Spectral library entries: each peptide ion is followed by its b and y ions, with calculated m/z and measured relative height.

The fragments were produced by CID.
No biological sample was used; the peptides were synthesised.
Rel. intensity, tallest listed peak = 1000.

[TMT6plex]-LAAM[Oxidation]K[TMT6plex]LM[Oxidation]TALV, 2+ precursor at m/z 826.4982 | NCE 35
343.254  40 = b_1
414.291  40 = b_2
485.328  40 = b_3
495.315  30 = b_5²⁺
551.857  50 = b_6²⁺
625.374  80 = b_7²⁺
632.364  20 = b_4
675.898  130 = b_8²⁺
711.417  530 = b_9²⁺
767.959  1000 = b_10²⁺
989.622  20 = b_5
1020.632  20 = y_7
1102.706  20 = b_6
1167.668  20 = y_8
1238.705  20 = y_9
1309.742  40 = y_10

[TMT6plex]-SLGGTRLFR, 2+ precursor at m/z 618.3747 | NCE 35
175.119  105 = y_1
317.202  211 = b_1
322.187  105 = y_2
401.243  211 = b_6²⁺
430.286  211 = b_2
435.271  316 = y_3
457.785  105 = b_7²⁺
460.277  158 = y_8²⁺
487.308  158 = b_3
531.319  1000 = b_8²⁺
544.329  105 = b_4
591.373  263 = y_4
749.442  105 = y_6
801.478  158 = b_6
806.463  158 = y_7
914.562  53 = b_7
919.547  105 = y_8
1061.630  684 = b_8

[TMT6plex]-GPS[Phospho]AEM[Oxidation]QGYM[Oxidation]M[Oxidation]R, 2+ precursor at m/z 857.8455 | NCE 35
287.192  100 = b_1
322.154  10 = y_2
384.244  20 = b_2
469.190  30 = y_3
551.243  90 = b_3
622.280  40 = b_4
632.253  40 = y_4
666.227  40 = y_10²⁺
689.275  120 = y_5
714.753  40 = y_11²⁺
751.323  260 = b_5
817.333  1000 = y_6
898.358  70 = b_6
964.369  210 = y_7
1026.417  90 = b_7
1083.438  40 = b_8
1093.411  80 = y_8
1164.448  400 = y_9
1246.501  80 = b_9
1331.447  30 = y_10
1393.537  30 = b_10
1428.499  50 = y_11
1540.572  20 = b_11

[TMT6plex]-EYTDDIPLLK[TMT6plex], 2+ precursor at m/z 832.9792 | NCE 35
359.213  120 = b_1
376.276  230 = y_1
489.360  130 = y_2
522.276  80 = b_2
602.444  40 = y_3
623.324  40 = b_3
699.497  770 = y_4
738.351  430 = b_4
812.581  650 = y_5
853.378  1000 = b_5
927.608  300 = y_6
966.462  460 = b_6
1042.635  70 = y_7
1063.515  30 = b_7
1143.682  90 = y_8
1176.599  90 = b_8
1289.683  120 = b_9
1306.746  100 = y_9

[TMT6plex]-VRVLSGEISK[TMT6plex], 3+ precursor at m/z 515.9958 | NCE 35
188.642  20 = y_1²⁺
232.158  10 = y_2²⁺
243.174  80 = b_2²⁺
288.700  10 = y_3²⁺
292.708  40 = b_3²⁺
329.239  20 = b_1
349.250  40 = b_4²⁺
376.276  290 = y_1
392.766  60 = b_5²⁺
421.276  100 = b_6²⁺
463.308  1000 = y_2
481.790  20 = y_7²⁺
485.340  660 = b_2
542.340  130 = b_8²⁺
576.392  440 = y_3
584.408  10 = b_3
585.856  90 = b_9²⁺
609.374  40 = y_9²⁺
697.492  110 = b_4
705.434  50 = y_4
762.456  90 = y_5
784.524  10 = b_5
841.546  20 = b_6
849.488  60 = y_6
962.572  10 = y_7
970.588  130 = b_7
1061.640  20 = y_8
1083.672  30 = b_8
1170.704  20 = b_9